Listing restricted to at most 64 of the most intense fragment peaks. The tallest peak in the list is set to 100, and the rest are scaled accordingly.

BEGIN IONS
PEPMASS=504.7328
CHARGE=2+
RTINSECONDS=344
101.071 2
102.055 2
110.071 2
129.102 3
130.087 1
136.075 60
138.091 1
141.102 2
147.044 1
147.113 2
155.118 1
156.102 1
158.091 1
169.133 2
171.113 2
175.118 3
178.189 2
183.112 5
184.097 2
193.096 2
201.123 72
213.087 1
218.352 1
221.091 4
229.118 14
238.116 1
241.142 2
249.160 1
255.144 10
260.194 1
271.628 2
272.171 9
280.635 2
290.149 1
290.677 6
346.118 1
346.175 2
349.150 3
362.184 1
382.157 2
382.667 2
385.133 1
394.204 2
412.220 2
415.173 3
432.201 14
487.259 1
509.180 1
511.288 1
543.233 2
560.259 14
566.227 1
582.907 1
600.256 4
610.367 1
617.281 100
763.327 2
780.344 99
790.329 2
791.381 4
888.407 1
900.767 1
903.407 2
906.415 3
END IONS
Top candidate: DLYGQC[Carbamidomethyl]PR 0.99
Modifications: carbamidomethylation on C6 | Error: +1.6 ppm | Bonds covered: 6 of 7 | Observed mass: 1007.451 Da
Peaks accounted for: 175.118 -> y(1), 272.171 -> y(2), 432.201 -> y(3), 560.259 -> y(4), 280.635 -> y(4) 2+, 617.281 -> y(5), 780.344 -> y(6), 229.118 -> b(2), 158.091 -> y(1)-NH3, 255.144 -> y(2)-NH3, 415.173 -> y(3)-NH3, 543.233 -> y(4)-NH3, 600.256 -> y(5)-NH3, 201.123 -> a(2), 193.096 -> int(YG-CO), 221.091 -> int(YG), 346.118 -> int(GQC[Carbamidomethyl]), 349.150 -> int(YGQ), 509.180 -> int(YGQC[Carbamidomethyl]), 101.071 -> imm(Q), 136.075 -> imm(Y)

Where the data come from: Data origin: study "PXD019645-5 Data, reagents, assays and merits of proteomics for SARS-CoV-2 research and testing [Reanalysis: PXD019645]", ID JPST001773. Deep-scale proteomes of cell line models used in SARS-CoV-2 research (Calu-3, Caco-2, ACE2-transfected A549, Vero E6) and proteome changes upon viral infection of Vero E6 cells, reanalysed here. Peptides were generated by digestion with trypsin. Analysis was carried out on Orbitrap Fusion Lumos.